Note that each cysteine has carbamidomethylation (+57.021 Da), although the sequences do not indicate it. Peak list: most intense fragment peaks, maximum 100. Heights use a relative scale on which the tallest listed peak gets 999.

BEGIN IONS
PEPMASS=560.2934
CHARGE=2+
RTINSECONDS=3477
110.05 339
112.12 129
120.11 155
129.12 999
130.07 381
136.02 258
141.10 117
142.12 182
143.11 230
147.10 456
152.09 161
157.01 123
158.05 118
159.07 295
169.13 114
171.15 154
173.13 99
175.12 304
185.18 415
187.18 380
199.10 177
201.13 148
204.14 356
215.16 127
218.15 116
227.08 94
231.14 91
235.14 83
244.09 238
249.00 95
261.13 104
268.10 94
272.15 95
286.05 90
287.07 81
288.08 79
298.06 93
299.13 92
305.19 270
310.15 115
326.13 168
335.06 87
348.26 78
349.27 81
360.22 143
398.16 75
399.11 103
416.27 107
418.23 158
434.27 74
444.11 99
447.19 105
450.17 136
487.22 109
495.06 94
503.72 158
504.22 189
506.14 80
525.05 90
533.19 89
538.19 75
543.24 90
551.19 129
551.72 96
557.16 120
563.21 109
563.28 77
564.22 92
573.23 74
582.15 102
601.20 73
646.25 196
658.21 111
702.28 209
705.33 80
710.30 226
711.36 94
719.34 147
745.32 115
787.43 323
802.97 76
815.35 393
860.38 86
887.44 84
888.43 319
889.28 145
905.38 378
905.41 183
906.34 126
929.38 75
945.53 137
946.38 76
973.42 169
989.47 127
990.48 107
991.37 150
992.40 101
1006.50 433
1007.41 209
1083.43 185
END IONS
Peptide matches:
- LTWREETGK (confidence 0.99)
Mods: none; Mass error: +0.2 ppm; Cleavages seen: 8 of 8; Source protein: Ketol-acid reductoisomerase (NADP(+)) (ilvC, P58256); Location: 328-336; Neutral mass: 1118.572 Da; Order not fixed by the main ion series: none
Ions assigned:
- y1-H2O, 129.12
- y1, 147.10
- W immonium, 159.07
- a2, 187.18
- y2, 204.14
- b2, 215.16
- y3, 305.19
- y6++, 360.22
- y4, 434.27
- y8++, 503.72
- precursor-H2O++, 551.19
- y5, 563.21
- y6, 719.34
- b6, 815.35
- y7-H2O, 887.44
- y7-NH3 or a7, 888.43
- y7, 905.38
- b8, 973.42
- y8-NH3, 989.47
- y8, 1006.50
- y8 isotope, 1007.41

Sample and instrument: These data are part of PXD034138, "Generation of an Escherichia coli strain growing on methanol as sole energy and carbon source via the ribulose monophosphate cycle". The material is from Escherichia coli. Recorded for this sample: material: cells. Proteolysis was carried out with trypsin. The mass spectrometer used for acquisition was Orbitrap Fusion Lumos. The fragment scans are low resolution (about ±0.5 m/z).